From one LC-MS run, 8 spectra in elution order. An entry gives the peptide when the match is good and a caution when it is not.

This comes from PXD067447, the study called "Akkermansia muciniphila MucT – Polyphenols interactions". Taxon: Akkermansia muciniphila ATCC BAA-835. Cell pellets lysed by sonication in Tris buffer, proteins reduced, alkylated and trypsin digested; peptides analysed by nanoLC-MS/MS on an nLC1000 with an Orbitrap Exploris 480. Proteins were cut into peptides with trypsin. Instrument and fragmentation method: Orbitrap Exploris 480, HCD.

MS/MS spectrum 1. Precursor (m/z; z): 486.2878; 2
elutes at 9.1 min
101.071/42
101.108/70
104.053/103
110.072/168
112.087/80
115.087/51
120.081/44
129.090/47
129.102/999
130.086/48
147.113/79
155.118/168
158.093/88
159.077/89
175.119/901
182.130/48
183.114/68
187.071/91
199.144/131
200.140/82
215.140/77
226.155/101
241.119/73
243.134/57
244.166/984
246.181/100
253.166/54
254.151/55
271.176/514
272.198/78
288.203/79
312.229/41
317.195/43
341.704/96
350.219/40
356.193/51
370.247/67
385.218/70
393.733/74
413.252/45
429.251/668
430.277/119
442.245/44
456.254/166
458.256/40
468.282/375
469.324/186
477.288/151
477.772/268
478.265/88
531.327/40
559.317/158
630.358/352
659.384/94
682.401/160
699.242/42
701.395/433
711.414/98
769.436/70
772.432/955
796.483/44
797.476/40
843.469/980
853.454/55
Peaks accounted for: 175.12 (y1+ +R) | 317.20 (y3+ +AA) | 430.28 (y4+ +L) | 559.32 (y5+ +E) | 630.36 (y6+ +A) | 701.40 (y7+ +A) | 772.43 (y8+ +A) | 843.47 (y9+ +A) | 200.14 (b2+ +KA) | 271.18 (b3+ +A) | 413.25 (b5+ +AA) | 158.09 (y1-NH3+) | 182.13 (b2-H2O+) | 183.11 (b2-NH3+) | 253.17 (b3-H2O+) | 254.15 (b3-NH3+) | 101.11 (a1+) | 477.77 (parent-NH3++) | 215.14 (int(EL-CO)) | 243.13 (int(EL)) | 112.09 (immonium R-NH3)
Top candidate: KAAAAELAAR
Probability correct: 99%
Other candidates: none found

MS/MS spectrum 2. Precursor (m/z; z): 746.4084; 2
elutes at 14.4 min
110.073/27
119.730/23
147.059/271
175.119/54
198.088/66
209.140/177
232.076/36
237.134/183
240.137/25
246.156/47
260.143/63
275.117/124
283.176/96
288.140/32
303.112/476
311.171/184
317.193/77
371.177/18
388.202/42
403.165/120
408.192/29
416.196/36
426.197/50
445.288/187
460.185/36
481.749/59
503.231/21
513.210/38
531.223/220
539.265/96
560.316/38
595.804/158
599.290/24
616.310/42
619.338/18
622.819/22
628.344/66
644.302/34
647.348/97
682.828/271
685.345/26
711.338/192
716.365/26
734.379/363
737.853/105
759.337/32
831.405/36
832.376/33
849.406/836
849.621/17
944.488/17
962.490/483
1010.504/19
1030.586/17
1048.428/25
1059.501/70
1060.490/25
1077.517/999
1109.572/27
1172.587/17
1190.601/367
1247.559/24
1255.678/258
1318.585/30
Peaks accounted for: 1030.59 (y9+) | 1255.68 (y11+ +PQ) | 628.34 (y11++) | 237.13 (b2+ +HV) | 619.34 (y11-H2O++) | 209.14 (a2+) | 110.07 (immonium H)
Top candidate: HVPQTGFITHQVK
Probability correct: 60%
Other candidates: none found

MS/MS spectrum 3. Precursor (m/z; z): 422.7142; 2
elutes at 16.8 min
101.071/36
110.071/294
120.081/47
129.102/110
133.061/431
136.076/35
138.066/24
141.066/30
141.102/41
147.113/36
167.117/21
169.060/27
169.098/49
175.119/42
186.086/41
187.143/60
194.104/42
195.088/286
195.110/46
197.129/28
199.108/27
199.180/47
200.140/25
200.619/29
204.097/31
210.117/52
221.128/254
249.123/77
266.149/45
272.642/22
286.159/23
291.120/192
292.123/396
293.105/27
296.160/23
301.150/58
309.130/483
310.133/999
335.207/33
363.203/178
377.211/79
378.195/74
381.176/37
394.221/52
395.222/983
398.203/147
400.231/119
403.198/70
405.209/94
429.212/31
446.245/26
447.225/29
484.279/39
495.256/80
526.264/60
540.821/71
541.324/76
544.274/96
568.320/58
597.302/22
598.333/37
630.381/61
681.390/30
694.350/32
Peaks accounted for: 133.06 (y1+ +N) | 204.10 (y2+ +A) | 301.15 (y3+ +P) | 398.20 (y4+ +P) | 495.26 (y5+ +P) | 249.12 (b2+ +TF) | 447.23 (b4+ +TP) | 544.27 (b5+ +P) | 186.09 (y2-H2O+) | 381.18 (y4-NH3+) | 429.21 (b4-H2O+) | 526.26 (b5-H2O+) | 694.35 (b7-H2O+) | 221.13 (a2+) | 120.08 (immonium F)
Top candidate: TFTPPPAN
Probability correct: 99%
Other candidates: none found

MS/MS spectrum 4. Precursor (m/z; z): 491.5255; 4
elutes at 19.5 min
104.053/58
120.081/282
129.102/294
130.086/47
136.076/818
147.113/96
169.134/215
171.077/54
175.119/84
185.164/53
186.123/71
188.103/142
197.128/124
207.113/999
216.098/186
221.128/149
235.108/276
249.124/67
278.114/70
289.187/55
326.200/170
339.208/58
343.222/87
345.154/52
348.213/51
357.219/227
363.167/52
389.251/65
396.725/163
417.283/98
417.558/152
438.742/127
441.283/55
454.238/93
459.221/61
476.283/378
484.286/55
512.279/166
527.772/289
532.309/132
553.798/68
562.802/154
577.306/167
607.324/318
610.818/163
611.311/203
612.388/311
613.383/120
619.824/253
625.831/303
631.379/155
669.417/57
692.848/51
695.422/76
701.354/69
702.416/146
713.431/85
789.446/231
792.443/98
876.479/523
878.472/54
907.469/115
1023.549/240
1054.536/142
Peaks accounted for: 175.12 (y1+ +R) | 389.25 (y3+ +TL) | 476.28 (y4+ +S) | 607.32 (y5+ +M) | 792.44 (y7+ +GK) | 396.73 (y7++) | 907.47 (y8+ +D) | 454.24 (y8++) | 1054.54 (y9+ +F) | 527.77 (y9++) | 577.31 (y10++ +V) | 625.83 (y11++ +P) | 417.56 (y11+++) | 484.29 (b4+) | 612.39 (b5+ +K) | 713.43 (b6+ +T) | 357.22 (b6++) | 186.12 (y3-H2O++) | 695.42 (b6-H2O+) | 348.21 (b6-H2O++) | 185.16 (a2+) | 459.22 (int(PVFD)) | 104.05 (immonium M) | 120.08 (immonium F)
Top candidate: VIRDKTPVFDGKMSTLR
Probability correct: 99%
Other candidates: none found

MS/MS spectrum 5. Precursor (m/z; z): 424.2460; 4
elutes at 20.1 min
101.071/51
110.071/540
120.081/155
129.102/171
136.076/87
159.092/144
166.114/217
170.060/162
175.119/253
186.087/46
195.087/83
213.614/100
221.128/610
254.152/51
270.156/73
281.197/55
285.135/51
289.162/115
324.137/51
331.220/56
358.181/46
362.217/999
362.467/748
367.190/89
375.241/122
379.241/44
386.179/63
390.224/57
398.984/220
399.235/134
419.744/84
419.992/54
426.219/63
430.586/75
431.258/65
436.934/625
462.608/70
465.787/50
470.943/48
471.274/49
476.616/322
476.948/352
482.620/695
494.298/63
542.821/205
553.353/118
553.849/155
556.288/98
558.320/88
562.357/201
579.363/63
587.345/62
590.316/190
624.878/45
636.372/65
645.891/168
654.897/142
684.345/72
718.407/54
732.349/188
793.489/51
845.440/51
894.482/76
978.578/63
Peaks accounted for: 175.12 (y1+ +R) | 331.22 (y2+ +R) | 166.11 (y2++) | 379.24 (y6++) | 562.36 (y9++ +PLR) | 375.24 (y9+++) | 654.90 (y11++ +GQ) | 436.93 (y11+++) | 482.62 (y12+++ +H) | 362.22 (y12++++) | 398.98 (y13++++ +F) | 386.18 (b3+ +TFH) | 553.35 (y9-H2O++) | 553.85 (y9-NH3++) | 645.89 (y11-H2O++) | 221.13 (a2+) | 419.74 (parent-H2O++++) | 419.99 (parent-NH3++++) | 186.09 (int(GQ)) | 195.09 (int(HG)) | 285.14 (int(FH)) | 101.07 (immonium Q) | 110.07 (immonium H) | 120.08 (immonium F) | 362.47 (y12++++ 13C) | 399.24 (y13++++ 13C)
Top candidate: TFHGQPLRVLVDRR
Probability correct: 90%
Other candidates: none found

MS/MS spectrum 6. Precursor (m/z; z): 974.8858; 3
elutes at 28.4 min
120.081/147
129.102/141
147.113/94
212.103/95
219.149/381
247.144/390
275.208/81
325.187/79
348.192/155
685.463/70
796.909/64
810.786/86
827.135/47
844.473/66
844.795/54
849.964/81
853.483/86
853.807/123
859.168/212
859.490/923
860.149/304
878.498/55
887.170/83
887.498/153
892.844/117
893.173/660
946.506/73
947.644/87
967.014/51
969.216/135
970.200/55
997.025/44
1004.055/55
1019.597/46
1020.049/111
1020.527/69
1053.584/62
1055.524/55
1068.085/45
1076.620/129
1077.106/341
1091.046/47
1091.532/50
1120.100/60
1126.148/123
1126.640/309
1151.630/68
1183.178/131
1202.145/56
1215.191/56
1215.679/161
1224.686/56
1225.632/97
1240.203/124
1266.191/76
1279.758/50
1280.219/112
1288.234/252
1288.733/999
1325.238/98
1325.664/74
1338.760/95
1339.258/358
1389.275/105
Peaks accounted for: 147.11 (y1+ +K) | 275.21 (y2+ +K) | 685.46 (y6+) | 1019.60 (y18++) | 1076.62 (y19++ +N) | 1126.15 (y20++ +V) | 1288.23 (y23++ +PNL) | 1338.76 (y24++ +T) | 892.84 (y24+++) | 247.14 (b2+ +FV) | 348.19 (b3+ +T) | 129.10 (y1-H2O+) | 1068.09 (y19-NH3++) | 1053.58 (b19-NH3++) | 219.15 (a2+) | 969.22 (parent-NH3+++) | 325.19 (int(PNL)) | 120.08 (immonium F) | 1126.64 (y20++ 13C)
Top candidate: FVTPNLVNGNQLPARPFRTDTPVLKK
Probability correct: 90%
Other candidates: none found

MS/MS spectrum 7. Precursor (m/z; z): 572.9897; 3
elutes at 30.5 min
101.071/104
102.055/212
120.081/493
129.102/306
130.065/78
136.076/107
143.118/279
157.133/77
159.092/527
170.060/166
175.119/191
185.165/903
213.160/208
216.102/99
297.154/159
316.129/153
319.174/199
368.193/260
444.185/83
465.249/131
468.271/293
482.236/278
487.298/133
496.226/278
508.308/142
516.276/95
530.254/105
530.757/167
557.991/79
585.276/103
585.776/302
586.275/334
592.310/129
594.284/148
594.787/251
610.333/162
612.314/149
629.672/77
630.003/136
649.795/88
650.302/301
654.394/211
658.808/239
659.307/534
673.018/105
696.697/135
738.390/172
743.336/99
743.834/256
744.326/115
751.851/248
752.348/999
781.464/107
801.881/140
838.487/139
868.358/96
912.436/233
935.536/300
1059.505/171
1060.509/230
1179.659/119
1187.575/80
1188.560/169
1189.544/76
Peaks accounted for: 781.46 (y6+) | 838.49 (y7+ +G) | 935.54 (y8+ +P) | 468.27 (y8++) | 1179.66 (y10+ +PF) | 129.10 (y1-H2O+) | 143.12 (a2+) | 101.07 (immonium Q) | 120.08 (immonium F) | 136.08 (immonium Y)
Top candidate: GIPAQAPFPGPYFVKK
Probability correct: 90%
Other candidates: none found

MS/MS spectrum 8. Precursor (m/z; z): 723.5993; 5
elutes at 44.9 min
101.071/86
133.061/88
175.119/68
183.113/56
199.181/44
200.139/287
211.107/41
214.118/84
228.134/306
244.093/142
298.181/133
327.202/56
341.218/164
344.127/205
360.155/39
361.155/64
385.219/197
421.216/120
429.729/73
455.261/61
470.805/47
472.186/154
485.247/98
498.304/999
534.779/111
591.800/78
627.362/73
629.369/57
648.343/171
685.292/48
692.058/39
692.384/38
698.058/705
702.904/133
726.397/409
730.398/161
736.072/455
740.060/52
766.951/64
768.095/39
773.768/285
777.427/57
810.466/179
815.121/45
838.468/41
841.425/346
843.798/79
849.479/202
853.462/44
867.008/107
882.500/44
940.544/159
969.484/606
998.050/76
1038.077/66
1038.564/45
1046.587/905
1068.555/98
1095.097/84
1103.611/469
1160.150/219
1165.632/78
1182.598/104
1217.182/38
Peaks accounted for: 175.12 (y1+ +R) | 1160.15 (y22++) | 773.77 (y22+++) | 1182.60 (b10+) | 591.80 (b10++) | 648.34 (b11++ +L) | 726.40 (y14-NH3++) | 101.07 (immonium Q)
Top candidate: FYPLMKGLMTLDSNPVPIKAALAMRGDIQPGIR
Probability correct: 60%
Other candidates: none found